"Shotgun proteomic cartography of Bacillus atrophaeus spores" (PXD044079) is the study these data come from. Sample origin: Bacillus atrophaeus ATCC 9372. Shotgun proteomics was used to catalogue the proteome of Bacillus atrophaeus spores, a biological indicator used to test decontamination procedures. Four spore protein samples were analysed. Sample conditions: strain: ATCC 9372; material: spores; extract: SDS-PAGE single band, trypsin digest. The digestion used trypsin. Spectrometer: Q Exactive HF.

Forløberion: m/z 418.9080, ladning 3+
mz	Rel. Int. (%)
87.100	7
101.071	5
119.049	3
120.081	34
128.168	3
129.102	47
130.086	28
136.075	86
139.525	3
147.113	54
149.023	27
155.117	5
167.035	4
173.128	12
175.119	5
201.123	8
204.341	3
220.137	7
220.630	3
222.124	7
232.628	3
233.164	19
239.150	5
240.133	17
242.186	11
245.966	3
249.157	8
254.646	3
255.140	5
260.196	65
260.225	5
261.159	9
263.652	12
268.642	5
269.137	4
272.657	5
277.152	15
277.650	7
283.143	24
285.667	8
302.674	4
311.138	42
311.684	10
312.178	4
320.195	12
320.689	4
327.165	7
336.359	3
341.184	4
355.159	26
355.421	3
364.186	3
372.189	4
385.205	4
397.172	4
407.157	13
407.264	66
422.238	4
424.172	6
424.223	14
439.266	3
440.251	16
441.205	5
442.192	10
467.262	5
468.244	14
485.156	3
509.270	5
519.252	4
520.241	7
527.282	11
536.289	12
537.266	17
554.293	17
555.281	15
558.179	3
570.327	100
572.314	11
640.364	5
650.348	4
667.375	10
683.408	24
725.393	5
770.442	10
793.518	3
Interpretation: QKDLSLYFLK - 0.99
Modifications: none
Intensity explained: 71%
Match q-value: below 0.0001
Protein match: Metal-dependent carboxypeptidase (BATR1942_08895, A0ABN3ZD92)
Location: 209-218
Taxon: Bacillus atrophaeus
Order not shown by the fragments: Q1-D3
Fragment annotation:
101.071 a1
120.081 b2-H2O++
129.102 y1-H2O
130.086 y1-NH3
136.075 Imm-Y
147.113 y1
173.128 int(LS-CO)
201.123 int(LS)
233.164 int(FL-CO)
239.150 b2-H2O
240.133 b2-NH3
242.186 y2-H2O
260.196 y2
261.159 int(FL)
277.152 y4-NH3++
277.650 b5-H2O++
283.143 int(YF-CO)
285.667 y4++
311.138 int(YF)
355.159 b3-NH3
364.186 int(SLY)
372.189 b3
407.264 y3
424.223 int(LYF)
467.262 b4-H2O
468.244 b4-NH3
554.293 b5-H2O
555.281 b5-NH3
570.327 y4
667.375 b6-H2O
683.408 y5
770.442 y6